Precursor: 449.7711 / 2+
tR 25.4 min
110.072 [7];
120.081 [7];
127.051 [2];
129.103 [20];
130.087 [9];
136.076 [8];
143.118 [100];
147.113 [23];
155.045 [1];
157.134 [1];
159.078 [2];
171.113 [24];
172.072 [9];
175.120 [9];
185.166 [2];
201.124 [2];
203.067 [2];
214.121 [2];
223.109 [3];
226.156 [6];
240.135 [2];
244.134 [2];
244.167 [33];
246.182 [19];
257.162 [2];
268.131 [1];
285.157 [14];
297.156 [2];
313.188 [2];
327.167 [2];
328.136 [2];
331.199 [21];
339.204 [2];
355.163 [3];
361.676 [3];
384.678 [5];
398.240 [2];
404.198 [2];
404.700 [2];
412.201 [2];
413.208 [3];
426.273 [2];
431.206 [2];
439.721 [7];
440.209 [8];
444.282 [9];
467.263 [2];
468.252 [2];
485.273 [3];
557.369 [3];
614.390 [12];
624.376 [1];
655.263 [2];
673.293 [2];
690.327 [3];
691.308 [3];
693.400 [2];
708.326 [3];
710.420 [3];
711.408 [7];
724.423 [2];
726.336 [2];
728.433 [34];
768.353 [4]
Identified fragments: 147.113 is y1; 244.167 is y2; 331.199 is y3; 444.282 is y4; 557.369 is y5; 614.390 is y6; 728.433 is y7; 171.113 is b2; 285.157 is b3; 129.103 is y1-H2O; 130.087 is y1-NH3; 226.156 is y2-H2O; 313.188 is y3-H2O; 426.273 is y4-H2O; 710.420 is y7-H2O; 711.408 is y7-NH3; 268.131 is b3-NH3; 143.118 is a2; 257.162 is a3; 172.072 is int(NG); 201.124 is int(LS); 214.121 is int(VN); 398.240 is int(NGLL)
Call: AVNGLLSPK
Confidence: 99%
Not ruled out: none close
Elemental formula: C40H71N11O12
Monoisotopic mass: 897.5284 Da
Explained intensity: 71%
Bond coverage: 7 of 8
Measured neutral mass: 897.528 Da
Residues whose order the peaks leave open: A1-V2

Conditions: Proteins were cut into peptides with trypsin. The fragmentation method was HCD.